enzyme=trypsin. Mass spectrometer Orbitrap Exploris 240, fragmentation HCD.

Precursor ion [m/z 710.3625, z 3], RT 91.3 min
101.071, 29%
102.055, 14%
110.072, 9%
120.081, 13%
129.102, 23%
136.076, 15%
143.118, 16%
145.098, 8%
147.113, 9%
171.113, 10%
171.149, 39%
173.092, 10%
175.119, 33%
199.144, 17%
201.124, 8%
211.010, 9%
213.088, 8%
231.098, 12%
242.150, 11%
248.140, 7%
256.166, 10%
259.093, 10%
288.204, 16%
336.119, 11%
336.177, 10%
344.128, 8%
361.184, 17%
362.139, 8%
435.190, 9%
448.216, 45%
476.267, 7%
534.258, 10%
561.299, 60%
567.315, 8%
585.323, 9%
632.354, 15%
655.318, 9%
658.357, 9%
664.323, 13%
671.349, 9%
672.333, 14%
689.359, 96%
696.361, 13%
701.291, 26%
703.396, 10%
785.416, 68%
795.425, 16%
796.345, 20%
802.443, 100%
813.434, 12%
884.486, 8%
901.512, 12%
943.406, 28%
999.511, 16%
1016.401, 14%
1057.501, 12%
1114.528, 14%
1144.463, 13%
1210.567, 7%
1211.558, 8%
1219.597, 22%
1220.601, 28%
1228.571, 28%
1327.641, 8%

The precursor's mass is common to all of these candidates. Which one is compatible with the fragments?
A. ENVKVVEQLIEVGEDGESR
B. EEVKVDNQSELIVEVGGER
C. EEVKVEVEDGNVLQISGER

C. Count of matched b and y ions: 2 for A, 5 for B and 15 for C.

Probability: 0.99
Ion assignments: y1 at 175.119 | y3 at 361.184 | y4 at 448.216 | y5 at 561.299 | y6 at 689.359 | y7 at 802.443 | y8 at 901.512 | b2 at 259.093 | b5 at 585.323 | b7 at 813.434 | b9 at 1057.501 | b10 at 1114.528 | b11 at 1228.571 | b12 at 1327.641 | b12^2+ at 664.323 | y6-H2O at 671.349 | y6-NH3 at 672.333 | y6-H2O^2+ at 336.177 | y7-NH3 at 785.416 | y8-NH3 at 884.486 | b5-H2O at 567.315 | b6-H2O at 696.361 | b7-H2O at 795.425 | b11-H2O at 1210.567 | b12-H2O^2+ at 655.318 | a1 at 102.055 | a2 at 231.098 | internal-IS at 201.124 | internal-LQ at 242.150 | imm(Q) at 101.071